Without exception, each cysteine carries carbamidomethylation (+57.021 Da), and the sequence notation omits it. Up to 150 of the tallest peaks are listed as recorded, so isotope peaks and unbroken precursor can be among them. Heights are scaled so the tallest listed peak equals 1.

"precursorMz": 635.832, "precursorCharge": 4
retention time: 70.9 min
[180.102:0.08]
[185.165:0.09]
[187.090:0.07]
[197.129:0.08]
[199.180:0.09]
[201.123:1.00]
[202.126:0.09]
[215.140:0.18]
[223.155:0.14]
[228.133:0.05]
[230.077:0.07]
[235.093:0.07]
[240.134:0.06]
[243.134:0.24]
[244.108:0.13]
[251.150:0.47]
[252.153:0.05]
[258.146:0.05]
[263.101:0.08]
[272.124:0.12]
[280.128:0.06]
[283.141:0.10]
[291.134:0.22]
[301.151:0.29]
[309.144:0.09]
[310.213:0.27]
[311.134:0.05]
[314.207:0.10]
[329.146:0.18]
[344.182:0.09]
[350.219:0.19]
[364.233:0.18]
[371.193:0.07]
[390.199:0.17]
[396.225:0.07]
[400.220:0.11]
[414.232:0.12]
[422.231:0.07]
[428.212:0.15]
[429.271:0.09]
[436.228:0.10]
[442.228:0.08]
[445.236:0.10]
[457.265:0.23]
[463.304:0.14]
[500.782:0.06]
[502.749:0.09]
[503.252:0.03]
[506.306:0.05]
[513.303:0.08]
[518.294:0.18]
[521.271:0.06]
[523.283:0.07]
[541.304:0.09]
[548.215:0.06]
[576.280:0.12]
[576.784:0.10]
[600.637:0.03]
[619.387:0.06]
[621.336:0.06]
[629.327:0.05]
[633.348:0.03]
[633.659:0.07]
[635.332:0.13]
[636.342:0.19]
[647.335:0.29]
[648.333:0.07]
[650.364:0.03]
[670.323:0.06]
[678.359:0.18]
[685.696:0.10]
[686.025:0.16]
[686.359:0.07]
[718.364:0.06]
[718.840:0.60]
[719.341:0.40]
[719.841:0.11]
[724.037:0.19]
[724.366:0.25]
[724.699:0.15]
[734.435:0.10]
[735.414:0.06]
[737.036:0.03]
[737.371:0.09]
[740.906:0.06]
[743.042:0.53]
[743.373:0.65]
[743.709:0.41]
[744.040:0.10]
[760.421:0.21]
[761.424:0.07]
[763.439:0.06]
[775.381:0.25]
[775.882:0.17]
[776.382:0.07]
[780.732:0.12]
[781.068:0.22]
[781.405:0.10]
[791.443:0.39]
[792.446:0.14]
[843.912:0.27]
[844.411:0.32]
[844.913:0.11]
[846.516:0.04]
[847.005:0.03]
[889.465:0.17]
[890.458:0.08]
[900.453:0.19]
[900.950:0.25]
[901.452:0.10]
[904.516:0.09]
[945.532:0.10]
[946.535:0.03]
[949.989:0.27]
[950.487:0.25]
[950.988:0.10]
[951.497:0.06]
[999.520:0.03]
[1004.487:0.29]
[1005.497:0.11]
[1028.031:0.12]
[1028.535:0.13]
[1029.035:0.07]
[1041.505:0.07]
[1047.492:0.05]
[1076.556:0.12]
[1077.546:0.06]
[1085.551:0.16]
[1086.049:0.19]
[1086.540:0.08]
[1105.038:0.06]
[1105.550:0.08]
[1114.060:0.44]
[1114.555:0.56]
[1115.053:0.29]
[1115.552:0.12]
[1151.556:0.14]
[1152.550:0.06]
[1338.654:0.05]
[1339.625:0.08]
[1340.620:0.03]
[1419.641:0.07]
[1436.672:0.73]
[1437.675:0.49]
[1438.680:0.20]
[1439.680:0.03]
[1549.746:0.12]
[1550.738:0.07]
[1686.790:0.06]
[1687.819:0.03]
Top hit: SIIGN(+0.98)GVVIHLPGMFDEIEKNEK - very high
Modifications: deamidation on N5
Calculated monoisotopic mass: 2539.2992 Da
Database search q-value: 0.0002
From protein: Adenylosuccinate synthetase (PSYICH_LOCUS11060, A0A9P0CX26)
Neutral mass: 2539.299 Da
Annotation:
mz,ion
390.199,y3+
518.294,y4+
647.335,y5+
760.421,y6+
889.465,y7+
445.236,y7++
1004.487,y8+
502.749,y8++
1151.556,y9+
576.280,y9++
1339.625,y11+
670.323,y11++
1436.672,y12+
718.840,y12++
1549.746,y13+
775.381,y13++
843.912,y14++
900.453,y15++
600.637,y15+++
949.989,y16++
633.659,y16+++
999.520,y17++
1028.031,y18++
685.696,y18+++
1085.551,y19++
724.037,y19+++
1114.060,y20++
743.042,y20+++
780.732,y21+++
201.123,b2+
314.207,b3+
258.146,y2-H2O+
187.090,y3-NH3++
629.327,y5-H2O+
436.228,y7-H2O++
1419.641,y12-NH3+
1076.556,y19-H2O++
1105.038,y20-H2O++
215.140,internal-EI-CO
223.155,internal-IH-CO
230.077,internal-GN(+0.98)G
243.134,internal-EI
251.150,internal-IH
263.101,internal-FD
272.124,internal-N(+0.98)GV
329.146,internal-GN(+0.98)GV
350.219,internal-VIH
364.233,internal-IHL
371.193,internal-N(+0.98)GVV
463.304,internal-VIHL
548.215,internal-PGMFD
202.126,b2+ iso1
252.153,internal-IH iso1
503.252,y8++ iso1
576.784,y9++ iso1
648.333,y5+ iso1
686.025,y18+++ iso1
686.359,y18+++ iso2
719.341,y12++ iso1
719.841,y12++ iso2
724.366,y19+++ iso1
724.699,y19+++ iso2
743.373,y20+++ iso1
743.709,y20+++ iso2
744.040,y20+++ iso3
761.424,y6+ iso1
775.882,y13++ iso1
776.382,y13++ iso2
781.068,y21+++ iso1
781.405,y21+++ iso2
844.411,y14++ iso1
844.913,y14++ iso2
900.950,y15++ iso1
901.452,y15++ iso2
950.487,y16++ iso1
950.988,y16++ iso2
951.497,y16++ iso3
1005.497,y8+ iso1
1028.535,y18++ iso1
1029.035,y18++ iso2
1086.049,y19++ iso1
1105.550,y20-H2O++ iso1
1114.555,y20++ iso1
1115.053,y20++ iso2
1115.552,y20++ iso3
1152.550,y9+ iso1
1340.620,y11+ iso1
1437.675,y12+ iso1
1438.680,y12+ iso2
1439.680,y12+ iso3
1550.738,y13+ iso1

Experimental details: This one is from Psylliodes chrysocephalus. Experimental condition: material: whole body, adult females (pool of 4). The proteins had been digested by trypsin. The fragmentation method was HCD, and the measurements were made on Q Exactive.